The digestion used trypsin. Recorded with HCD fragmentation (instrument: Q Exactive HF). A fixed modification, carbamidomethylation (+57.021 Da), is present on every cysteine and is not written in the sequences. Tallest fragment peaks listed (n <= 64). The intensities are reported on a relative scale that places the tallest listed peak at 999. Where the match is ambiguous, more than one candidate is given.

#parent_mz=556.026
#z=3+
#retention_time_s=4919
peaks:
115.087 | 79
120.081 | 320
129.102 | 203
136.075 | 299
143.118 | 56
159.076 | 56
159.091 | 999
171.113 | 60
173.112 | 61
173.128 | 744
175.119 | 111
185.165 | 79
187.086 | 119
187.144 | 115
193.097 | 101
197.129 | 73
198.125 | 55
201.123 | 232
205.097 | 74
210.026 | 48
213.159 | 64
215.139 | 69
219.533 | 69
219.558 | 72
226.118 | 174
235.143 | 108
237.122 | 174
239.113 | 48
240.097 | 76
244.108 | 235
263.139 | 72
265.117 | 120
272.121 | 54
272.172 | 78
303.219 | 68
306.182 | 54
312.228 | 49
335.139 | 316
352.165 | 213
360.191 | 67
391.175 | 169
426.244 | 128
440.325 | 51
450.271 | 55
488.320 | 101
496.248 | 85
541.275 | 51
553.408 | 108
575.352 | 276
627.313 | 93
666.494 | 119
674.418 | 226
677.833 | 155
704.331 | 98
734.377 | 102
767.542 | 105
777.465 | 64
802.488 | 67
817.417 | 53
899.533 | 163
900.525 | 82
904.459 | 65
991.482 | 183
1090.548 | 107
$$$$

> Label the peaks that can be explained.
y5 575.352, y6 674.418, y8 899.533, b6 666.494, y1 175.119, b5 553.408, b7 767.542, y4 488.320, y7 802.488, y8++ 450.271, b4 440.325

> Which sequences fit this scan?
  KLVVLITPQVSSLLR (prob. 99%)